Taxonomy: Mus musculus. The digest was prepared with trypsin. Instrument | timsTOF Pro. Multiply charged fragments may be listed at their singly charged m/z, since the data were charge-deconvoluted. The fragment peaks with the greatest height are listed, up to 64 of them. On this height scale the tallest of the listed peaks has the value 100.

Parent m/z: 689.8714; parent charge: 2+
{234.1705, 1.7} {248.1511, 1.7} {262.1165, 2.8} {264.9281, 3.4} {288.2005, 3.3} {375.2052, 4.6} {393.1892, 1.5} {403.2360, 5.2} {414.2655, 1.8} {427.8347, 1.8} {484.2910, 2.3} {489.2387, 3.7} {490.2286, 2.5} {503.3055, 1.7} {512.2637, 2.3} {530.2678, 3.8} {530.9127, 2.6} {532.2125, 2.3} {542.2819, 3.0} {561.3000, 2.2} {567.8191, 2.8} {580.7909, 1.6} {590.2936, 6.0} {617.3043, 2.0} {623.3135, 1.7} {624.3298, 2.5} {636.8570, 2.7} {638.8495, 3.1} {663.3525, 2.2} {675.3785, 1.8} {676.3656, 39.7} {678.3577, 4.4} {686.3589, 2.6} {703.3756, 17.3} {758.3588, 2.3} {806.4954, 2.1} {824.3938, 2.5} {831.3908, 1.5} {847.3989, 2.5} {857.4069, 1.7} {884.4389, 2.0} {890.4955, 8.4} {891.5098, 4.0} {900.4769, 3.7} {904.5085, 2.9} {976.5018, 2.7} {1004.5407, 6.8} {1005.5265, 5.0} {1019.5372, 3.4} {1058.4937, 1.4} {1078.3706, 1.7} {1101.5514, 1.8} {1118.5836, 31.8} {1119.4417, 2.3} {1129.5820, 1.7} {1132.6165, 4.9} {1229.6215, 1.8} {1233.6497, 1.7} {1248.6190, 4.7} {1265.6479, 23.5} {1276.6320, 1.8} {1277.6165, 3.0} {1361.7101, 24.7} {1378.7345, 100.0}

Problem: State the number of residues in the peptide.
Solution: The peptide is 11 residues long.

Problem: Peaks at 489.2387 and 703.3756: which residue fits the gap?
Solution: A residue mass of 214.1317, that of lysine (K) with hydroxyisobutyrylation, matches the observed gap of 214.1369.

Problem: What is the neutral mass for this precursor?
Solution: Applying (m/z − 1.00728) × 2 yields 1377.728 Da.

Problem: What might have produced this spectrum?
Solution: {"IFNNK[hydroxyisobutyryl]SSVDLR": 0.90}

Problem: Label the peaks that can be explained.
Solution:
y(2): 288.20
b(3): 375.21
y(3): 403.24
y(4)-H2O: 484.29
b(4): 489.24
internal FNNK[hydroxyisobutyryl]: 590.29
y(10)-H2O++: 624.33
a(5): 675.38
y(6): 676.37
b(5)-NH3: 686.36
b(5): 703.38
y(7): 890.50
b(8): 976.50
y(8): 1004.54
y(9)-NH3: 1101.55
y(9): 1118.58
y(10)-NH3: 1248.62
y(10): 1265.65
parent: 1378.73

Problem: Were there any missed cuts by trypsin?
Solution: Missed sites: 0.

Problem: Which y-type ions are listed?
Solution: y2, y3, y6, y7, y8, y9 and y10.

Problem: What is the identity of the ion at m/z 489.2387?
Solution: Peak at m/z 489.2387, assigned b(4): the first 4 residues (IFNN), charge 1+.

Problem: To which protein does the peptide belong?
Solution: Exosome complex exonuclease RRP42 (Exosc7, Q9D0M0), residues 112 to 122.